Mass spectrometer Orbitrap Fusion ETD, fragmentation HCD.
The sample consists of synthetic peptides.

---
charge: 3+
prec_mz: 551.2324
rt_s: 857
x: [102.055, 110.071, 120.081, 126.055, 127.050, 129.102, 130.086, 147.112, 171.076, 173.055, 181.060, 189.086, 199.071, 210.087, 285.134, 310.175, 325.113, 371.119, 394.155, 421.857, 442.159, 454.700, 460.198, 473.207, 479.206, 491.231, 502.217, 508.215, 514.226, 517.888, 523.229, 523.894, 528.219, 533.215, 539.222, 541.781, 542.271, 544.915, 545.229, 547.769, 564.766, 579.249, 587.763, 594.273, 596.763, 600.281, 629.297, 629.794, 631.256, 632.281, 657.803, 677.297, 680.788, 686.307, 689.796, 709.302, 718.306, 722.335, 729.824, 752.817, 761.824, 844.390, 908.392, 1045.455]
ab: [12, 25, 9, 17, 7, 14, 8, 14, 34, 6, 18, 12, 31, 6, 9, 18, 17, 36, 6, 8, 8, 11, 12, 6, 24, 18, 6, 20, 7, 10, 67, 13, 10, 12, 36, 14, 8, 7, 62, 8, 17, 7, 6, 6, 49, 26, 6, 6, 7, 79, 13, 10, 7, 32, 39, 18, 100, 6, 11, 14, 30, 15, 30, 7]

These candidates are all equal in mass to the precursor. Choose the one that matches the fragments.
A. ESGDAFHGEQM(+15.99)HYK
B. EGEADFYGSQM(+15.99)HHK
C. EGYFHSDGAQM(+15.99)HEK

ESGDAFHGEQM(+15.99)HYK, candidate A.

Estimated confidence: 99%
Peak identities: a1 (102.055); H immonium (110.071); F immonium (120.081); y1-H2O (129.102); y1-NH3 (130.086); y1 (147.112); internal-GD (173.055); a2 (189.086); b2-H2O (199.071); internal-FH (285.134); y2 (310.175); b4-H2O (371.119); b5-H2O (442.159); y7++ (454.700); y11+++ (460.198); y12+++ (479.206); y8-CH4SO++ (491.231); y13+++ (508.215); y8-H2O++ (514.226); y8++ (523.229); prec-H2O+++ (545.229); y9-CH4SO++ (564.766); y9-H2O++ (587.763); y4 (594.273); y9++ (596.763); y10-CH4SO++ (600.281); y10++ (632.281); y11-CH4SO++ (657.803); y11-H2O++ (680.788); y12-CH4SO++ (686.307); y11++ (689.796); y12-H2O++ (709.302); y12++ (718.306); y5 (722.335); y13-CH4SO++ (729.824); y13-H2O++ (752.817); y13++ (761.824); y7-CH4SO (844.390); y7 (908.392); y8 (1045.455)